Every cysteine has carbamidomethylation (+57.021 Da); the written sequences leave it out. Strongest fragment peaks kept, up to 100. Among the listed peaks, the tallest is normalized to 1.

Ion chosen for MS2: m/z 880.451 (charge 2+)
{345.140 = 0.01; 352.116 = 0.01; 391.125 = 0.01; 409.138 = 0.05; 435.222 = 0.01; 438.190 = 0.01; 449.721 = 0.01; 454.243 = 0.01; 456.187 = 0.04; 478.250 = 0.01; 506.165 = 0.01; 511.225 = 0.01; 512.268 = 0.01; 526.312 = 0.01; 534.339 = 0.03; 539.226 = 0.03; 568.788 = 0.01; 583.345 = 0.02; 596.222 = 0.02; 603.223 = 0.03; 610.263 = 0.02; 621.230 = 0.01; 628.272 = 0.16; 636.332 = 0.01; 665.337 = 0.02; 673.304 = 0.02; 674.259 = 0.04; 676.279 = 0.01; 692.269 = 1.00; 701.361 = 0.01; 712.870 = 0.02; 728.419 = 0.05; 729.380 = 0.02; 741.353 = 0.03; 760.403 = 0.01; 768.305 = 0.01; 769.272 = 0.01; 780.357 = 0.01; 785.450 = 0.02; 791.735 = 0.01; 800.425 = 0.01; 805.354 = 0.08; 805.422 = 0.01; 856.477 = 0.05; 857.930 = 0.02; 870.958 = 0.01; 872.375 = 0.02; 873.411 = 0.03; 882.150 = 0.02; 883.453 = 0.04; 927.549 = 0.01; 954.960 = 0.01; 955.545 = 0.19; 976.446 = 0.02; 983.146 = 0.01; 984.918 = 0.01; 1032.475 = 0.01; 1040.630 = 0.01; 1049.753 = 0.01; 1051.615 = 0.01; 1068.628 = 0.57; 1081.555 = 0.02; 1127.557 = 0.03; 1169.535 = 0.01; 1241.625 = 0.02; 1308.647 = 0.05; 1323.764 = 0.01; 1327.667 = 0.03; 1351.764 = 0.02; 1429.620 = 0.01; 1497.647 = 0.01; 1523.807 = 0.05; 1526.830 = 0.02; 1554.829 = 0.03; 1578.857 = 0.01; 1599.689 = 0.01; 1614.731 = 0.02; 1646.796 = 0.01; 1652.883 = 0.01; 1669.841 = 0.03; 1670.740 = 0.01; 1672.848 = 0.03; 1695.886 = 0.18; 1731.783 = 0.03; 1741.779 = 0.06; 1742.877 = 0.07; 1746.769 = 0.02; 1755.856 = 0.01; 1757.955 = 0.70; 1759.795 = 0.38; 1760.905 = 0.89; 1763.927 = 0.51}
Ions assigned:
352.116 → y3
409.138 → y4
692.269 → y6
805.354 → y7
1032.475 → y9
1169.535 → y10
1646.796 → y15
534.339 → b5
728.419 → b7
856.477 → b8
955.545 → b9
1068.628 → b10
583.345 → b11 2+
1351.764 → b12
1523.807 → b14
345.140 → y4-CH4SO
391.125 → y4-H2O
628.272 → y6-CH4SO
674.259 → y6-H2O
741.353 → y7-CH4SO
673.304 → y12-H2O 2+
927.549 → a9
1040.630 → a10
1323.764 → a12
454.243 → int. IPWG
456.187 → int. PWGD
506.165 → int. WGDM[+15.9949]
603.223 → int. PWGDM[+15.9949]
Shortlist:
  IGLIHGHQVIPWGDM[+15.9949]A - 99%
Modified residues: oxidation on M15
Molecular formula: C80H122N22O21S
Calculated mass: 1758.8876 Da
Intensity explained: 40%
Bond coverage: 11 of 15
Measured neutral mass: 1758.887 Da
Stretches of unproven order: G2-H5, M15-A16

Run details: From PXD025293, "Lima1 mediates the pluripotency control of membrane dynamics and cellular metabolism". Organism of origin: Mus musculus. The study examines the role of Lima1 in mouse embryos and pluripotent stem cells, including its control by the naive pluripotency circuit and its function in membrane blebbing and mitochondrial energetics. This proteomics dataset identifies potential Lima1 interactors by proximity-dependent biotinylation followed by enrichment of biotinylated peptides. Recorded for this sample: treatment: proximity-dependent biotinylation of Lima1 interactors; extract: anti-biotin antibody enrichment of biotinylated peptides. The digestion used trypsin. Tandem mass spectra were obtained on timsTOF Pro. The peak lists were processed by MaxQuant, which moves fragments of known charge to their 1+ m/z.